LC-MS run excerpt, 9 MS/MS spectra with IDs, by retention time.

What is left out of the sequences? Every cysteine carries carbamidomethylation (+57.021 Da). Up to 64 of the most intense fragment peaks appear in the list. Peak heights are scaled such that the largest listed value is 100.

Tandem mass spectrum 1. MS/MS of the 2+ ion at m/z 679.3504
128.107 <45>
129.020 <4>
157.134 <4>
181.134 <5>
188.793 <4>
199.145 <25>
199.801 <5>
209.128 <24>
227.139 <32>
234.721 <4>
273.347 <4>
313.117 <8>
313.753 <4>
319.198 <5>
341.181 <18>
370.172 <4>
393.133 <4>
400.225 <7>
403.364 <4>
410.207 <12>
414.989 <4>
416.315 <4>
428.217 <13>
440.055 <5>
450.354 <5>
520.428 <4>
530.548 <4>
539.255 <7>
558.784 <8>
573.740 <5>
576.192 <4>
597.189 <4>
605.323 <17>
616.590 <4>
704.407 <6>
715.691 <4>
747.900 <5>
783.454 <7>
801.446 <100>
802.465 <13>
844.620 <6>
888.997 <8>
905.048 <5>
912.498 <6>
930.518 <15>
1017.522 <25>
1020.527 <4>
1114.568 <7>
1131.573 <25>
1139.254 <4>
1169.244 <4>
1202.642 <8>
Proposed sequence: [Acetyl]-LANSEPVGTQTAK - confident, 99%
Elemental formula: C57H96N16O22
Monoisotopic mass: 1356.6885 Da
Explained intensity: 63%
Backbone bonds with an ion: 7 of 12
Organism: Homo sapiens
Neutral mass: 1356.686 Da
Explained peaks: 319.198 (y3) | 605.323 (y6) | 704.407 (y7) | 801.446 (y8) | 1017.522 (y10) | 1131.573 (y11) | 227.139 (b2) | 341.181 (b3) | 428.217 (b4) | 209.128 (b2-H2O) | 410.207 (b4-H2O) | 539.255 (b5-H2O) | 128.107 (a1) | 199.145 (a2)

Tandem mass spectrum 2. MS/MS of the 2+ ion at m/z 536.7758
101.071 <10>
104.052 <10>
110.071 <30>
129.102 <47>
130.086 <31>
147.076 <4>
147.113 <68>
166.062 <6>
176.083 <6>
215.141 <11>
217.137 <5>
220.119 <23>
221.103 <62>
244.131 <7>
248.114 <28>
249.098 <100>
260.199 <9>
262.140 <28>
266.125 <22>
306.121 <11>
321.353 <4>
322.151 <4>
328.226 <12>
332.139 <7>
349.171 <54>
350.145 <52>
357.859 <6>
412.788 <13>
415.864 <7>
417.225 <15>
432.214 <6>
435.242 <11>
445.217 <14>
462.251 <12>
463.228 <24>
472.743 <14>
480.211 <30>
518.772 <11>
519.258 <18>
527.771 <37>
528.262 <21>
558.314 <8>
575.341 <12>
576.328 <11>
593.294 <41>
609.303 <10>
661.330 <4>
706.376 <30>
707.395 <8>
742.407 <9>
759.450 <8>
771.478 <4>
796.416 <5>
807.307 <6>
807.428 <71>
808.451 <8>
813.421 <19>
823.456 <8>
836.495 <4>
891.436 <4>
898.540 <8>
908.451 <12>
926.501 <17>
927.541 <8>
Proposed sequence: QHTILMSDK - confident, 99%
Elemental formula: C45H77N13O15S
Monoisotopic mass: 1071.5383 Da
Explained intensity: 64%
Backbone bonds with an ion: 8 of 8
Organism: Homo sapiens
Neutral mass: 1071.537 Da
Explained peaks: 147.113 (y1) | 262.140 (y2) | 349.171 (y3) | 480.211 (y4) | 593.294 (y5) | 706.376 (y6) | 807.428 (y7) | 472.743 (y8++) | 266.125 (b2) | 129.102 (y1-H2O) | 130.086 (y1-NH3) | 244.131 (y2-H2O) | 332.139 (y3-NH3) | 248.114 (b2-H2O) | 249.098 (b2-NH3) | 350.145 (b3-NH3) | 462.251 (b4-H2O) | 463.228 (b4-NH3) | 101.071 (a1) | 527.771 (p-H2O++) | 528.262 (p-NH3++) | 104.052 (imm(M)) | 110.071 (imm(H))

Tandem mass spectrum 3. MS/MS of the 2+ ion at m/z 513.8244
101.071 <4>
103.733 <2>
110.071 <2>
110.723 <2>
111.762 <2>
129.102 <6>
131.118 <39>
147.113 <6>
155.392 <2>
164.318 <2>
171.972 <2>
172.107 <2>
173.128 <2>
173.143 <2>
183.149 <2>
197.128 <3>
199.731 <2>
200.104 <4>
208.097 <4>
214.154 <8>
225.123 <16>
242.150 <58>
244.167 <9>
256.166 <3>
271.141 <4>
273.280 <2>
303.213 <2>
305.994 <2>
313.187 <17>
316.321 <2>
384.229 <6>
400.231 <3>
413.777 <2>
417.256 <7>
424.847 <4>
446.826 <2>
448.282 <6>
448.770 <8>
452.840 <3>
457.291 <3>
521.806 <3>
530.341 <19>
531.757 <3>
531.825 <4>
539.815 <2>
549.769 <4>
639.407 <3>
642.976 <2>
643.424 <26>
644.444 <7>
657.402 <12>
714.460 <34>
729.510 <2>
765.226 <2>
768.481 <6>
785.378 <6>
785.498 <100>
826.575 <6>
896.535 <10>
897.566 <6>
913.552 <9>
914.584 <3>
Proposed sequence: LQAALINRK - confident, 99%
Elemental formula: C45H83N15O12
Monoisotopic mass: 1025.6346 Da
Explained intensity: 66%
Backbone bonds with an ion: 8 of 8
Organism: Homo sapiens
Neutral mass: 1025.634 Da
Explained peaks: 147.113 (y1) | 303.213 (y2) | 417.256 (y3) | 530.341 (y4) | 643.424 (y5) | 714.460 (y6) | 785.498 (y7) | 913.552 (y8) | 242.150 (b2) | 313.187 (b3) | 129.102 (y1-H2O) | 400.231 (y3-NH3) | 896.535 (y8-NH3) | 448.770 (y8-NH3++) | 225.123 (b2-NH3) | 214.154 (a2) | 172.107 (int(QA-CO)) | 200.104 (int(QA)) | 256.166 (int(AAL)) | 271.141 (int(QAA)) | 101.071 (imm(Q))

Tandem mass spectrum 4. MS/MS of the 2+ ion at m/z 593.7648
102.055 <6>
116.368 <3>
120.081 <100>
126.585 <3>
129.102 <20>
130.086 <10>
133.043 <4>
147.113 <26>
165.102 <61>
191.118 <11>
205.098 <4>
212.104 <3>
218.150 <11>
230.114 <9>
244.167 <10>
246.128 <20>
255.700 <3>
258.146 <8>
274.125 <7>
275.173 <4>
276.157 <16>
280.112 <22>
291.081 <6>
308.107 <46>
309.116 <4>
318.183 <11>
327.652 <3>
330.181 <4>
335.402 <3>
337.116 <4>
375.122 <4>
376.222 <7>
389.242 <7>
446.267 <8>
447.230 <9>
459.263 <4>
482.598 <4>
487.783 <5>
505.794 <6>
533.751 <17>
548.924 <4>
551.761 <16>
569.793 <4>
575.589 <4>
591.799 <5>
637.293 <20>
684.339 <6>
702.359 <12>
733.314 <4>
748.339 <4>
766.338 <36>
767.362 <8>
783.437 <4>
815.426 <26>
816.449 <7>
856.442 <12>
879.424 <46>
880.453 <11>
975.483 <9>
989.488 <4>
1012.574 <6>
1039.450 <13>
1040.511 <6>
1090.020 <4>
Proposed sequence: FCLENM[Oxidation]TQK - confident, 99%
Elemental formula: C49H79N13O17S2
Monoisotopic mass: 1185.5158 Da
Explained intensity: 56%
Backbone bonds with an ion: 7 of 8
Organism: Homo sapiens
Neutral mass: 1185.515 Da
Explained peaks: 147.113 (y1) | 275.173 (y2) | 376.222 (y3) | 637.293 (y5) | 766.338 (y6) | 879.424 (y7) | 1039.450 (y8) | 308.107 (b2) | 129.102 (y1-H2O) | 130.086 (y1-NH3) | 258.146 (y2-NH3) | 748.339 (y6-H2O) | 815.426 (y7-CH4SO) | 280.112 (a2) | 212.104 (int(TQ-H2O)) | 230.114 (int(TQ)) | 246.128 (int(CL-CO)) | 274.125 (int(CL)) | 102.055 (imm(E)) | 120.081 (imm(F)) | 133.043 (imm(C(cam)))

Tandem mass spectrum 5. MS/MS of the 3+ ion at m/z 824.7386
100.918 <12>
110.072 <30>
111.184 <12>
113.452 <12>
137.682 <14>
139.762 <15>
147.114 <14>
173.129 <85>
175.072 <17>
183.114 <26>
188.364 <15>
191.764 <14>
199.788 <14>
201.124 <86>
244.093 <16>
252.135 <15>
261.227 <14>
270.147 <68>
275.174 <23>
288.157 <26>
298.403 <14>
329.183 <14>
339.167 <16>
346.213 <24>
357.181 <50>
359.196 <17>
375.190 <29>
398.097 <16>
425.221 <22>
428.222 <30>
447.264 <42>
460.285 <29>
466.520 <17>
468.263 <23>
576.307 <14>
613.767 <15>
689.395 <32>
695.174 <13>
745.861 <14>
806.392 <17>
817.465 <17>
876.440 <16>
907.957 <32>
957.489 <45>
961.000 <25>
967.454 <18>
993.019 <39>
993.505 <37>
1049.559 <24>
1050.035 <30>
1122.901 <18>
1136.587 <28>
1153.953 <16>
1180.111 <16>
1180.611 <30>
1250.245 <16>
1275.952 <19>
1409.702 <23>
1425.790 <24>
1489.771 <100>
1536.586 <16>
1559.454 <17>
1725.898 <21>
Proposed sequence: LSSSLAVSTHPDAM[Oxidation]NQQLETAQK - probable, 90%
Elemental formula: C102H170N30O39S
Monoisotopic mass: 2471.1962 Da
Explained intensity: 39%
Backbone bonds with an ion: 10 of 22
Organism: Homo sapiens
Neutral mass: 2471.194 Da
Explained peaks: 147.114 (y1) | 275.174 (y2) | 346.213 (y3) | 447.264 (y4) | 576.307 (y5) | 689.395 (y6) | 817.465 (y7) | 201.124 (b2) | 288.157 (b3) | 375.190 (b4) | 329.183 (y3-NH3) | 183.114 (b2-H2O) | 270.147 (b3-H2O) | 357.181 (b4-H2O) | 173.129 (a2) | 359.196 (int(SSLA)) | 425.221 (int(VSTH)) | 110.072 (imm(H))

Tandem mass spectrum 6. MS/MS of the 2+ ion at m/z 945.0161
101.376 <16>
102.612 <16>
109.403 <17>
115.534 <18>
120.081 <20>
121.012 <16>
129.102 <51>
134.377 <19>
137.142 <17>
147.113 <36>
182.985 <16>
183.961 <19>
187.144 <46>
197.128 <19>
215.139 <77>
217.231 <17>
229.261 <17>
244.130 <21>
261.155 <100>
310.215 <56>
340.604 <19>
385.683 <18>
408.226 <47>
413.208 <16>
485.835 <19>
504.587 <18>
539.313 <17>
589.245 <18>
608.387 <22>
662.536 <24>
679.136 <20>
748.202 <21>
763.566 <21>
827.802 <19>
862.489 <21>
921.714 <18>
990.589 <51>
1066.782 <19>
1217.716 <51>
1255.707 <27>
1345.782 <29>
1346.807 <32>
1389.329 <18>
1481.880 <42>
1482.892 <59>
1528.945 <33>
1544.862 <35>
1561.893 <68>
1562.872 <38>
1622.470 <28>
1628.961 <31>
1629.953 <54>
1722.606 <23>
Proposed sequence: LTISEQNIQRANLFNK - probable, 90%
Elemental formula: C82H137N25O26
Monoisotopic mass: 1888.0167 Da
Explained intensity: 31%
Backbone bonds with an ion: 5 of 15
Organism: Homo sapiens
Neutral mass: 1888.018 Da
Explained peaks: 147.113 (y1) | 261.155 (y2) | 408.226 (y3) | 862.489 (y7) | 215.139 (b2) | 129.102 (y1-H2O) | 244.130 (y2-NH3) | 197.128 (b2-H2O) | 310.215 (b3-H2O) | 187.144 (a2) | 120.081 (imm(F))

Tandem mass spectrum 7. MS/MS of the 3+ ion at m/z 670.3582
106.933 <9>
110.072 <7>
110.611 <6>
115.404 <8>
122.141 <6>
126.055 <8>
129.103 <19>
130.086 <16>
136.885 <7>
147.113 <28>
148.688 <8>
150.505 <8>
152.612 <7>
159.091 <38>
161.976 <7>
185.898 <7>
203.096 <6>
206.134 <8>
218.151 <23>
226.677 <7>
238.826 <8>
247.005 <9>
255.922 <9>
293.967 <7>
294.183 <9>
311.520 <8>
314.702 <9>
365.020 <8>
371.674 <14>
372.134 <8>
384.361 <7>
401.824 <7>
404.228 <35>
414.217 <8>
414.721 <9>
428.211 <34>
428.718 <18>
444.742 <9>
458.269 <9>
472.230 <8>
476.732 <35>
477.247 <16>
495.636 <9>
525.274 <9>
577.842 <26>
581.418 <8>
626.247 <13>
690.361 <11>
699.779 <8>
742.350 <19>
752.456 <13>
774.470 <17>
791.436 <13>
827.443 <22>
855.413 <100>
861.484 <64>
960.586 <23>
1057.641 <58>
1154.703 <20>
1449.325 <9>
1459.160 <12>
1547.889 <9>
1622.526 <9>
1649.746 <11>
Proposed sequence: M[Oxidation]SHVRDLPPVSGSIIWAK - probable, 90%
Elemental formula: C90H145N25O25S
Monoisotopic mass: 2008.0564 Da
Explained intensity: 46%
Backbone bonds with an ion: 8 of 17
Organism: Homo sapiens
Neutral mass: 2008.053 Da
Explained peaks: 147.113 (y1) | 218.151 (y2) | 404.228 (y3) | 861.484 (y8) | 577.842 (y11++) | 372.134 (b3) | 371.674 (b6++) | 855.413 (b7) | 428.211 (b7++) | 476.732 (b8++) | 129.103 (y1-H2O) | 130.086 (y1-NH3) | 294.183 (int(PPV)) | 110.072 (imm(H)) | 159.091 (imm(W))

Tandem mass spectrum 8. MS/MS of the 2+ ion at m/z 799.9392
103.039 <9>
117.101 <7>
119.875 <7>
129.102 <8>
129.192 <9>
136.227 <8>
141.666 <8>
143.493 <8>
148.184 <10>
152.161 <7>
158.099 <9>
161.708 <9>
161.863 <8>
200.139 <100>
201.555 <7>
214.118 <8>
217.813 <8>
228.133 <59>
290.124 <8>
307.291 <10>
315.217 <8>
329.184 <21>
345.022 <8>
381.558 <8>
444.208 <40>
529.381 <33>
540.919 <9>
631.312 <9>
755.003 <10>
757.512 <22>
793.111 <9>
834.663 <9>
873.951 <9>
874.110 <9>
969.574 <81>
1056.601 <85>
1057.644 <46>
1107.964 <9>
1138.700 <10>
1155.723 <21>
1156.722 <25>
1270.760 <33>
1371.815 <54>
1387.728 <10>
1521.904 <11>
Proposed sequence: NLTDVSPDLDIRLK - probable, 90%
Elemental formula: C69H119N19O24
Monoisotopic mass: 1597.8675 Da
Explained intensity: 48%
Backbone bonds with an ion: 6 of 13
Organism: Homo sapiens
Neutral mass: 1597.864 Da
Explained peaks: 529.381 (y4) | 969.574 (y8) | 1056.601 (y9) | 228.133 (b2) | 329.184 (b3) | 444.208 (b4) | 129.102 (y1-H2O) | 200.139 (a2)

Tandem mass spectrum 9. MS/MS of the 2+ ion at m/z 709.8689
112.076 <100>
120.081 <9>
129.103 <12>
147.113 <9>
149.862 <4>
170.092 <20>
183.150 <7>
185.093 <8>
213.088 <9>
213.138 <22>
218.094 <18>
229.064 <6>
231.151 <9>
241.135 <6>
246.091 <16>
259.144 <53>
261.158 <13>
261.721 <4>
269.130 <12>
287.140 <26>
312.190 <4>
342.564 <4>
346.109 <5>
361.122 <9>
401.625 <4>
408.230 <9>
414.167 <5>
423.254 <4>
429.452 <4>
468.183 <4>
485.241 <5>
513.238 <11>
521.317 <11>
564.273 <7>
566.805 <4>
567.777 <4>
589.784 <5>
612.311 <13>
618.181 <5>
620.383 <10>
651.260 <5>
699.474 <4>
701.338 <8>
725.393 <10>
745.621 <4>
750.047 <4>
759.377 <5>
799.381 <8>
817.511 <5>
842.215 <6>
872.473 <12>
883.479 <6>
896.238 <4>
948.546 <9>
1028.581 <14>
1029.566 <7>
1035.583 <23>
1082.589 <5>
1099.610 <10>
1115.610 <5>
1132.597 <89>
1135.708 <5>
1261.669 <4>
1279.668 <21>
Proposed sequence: [Acetyl]-PFPSDGGVVLFNK - confident, 99%
Elemental formula: C67H99N15O19
Monoisotopic mass: 1417.7242 Da
Explained intensity: 52%
Backbone bonds with an ion: 7 of 12
Organism: Homo sapiens
Neutral mass: 1417.723 Da
Explained peaks: 147.113 (y1) | 261.158 (y2) | 408.230 (y3) | 521.317 (y4) | 620.383 (y5) | 1132.597 (y11) | 566.805 (y11++) | 1279.668 (y12) | 287.140 (b2) | 129.103 (y1-H2O) | 1261.669 (y12-H2O) | 269.130 (b2-H2O) | 112.076 (a1) | 259.144 (a2) | 185.093 (int(PS)) | 414.167 (int(PSDGG)) | 120.081 (imm(F))

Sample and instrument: Species: Homo sapiens. Protease for the digest: trypsin. Precursors were fragmented using HCD.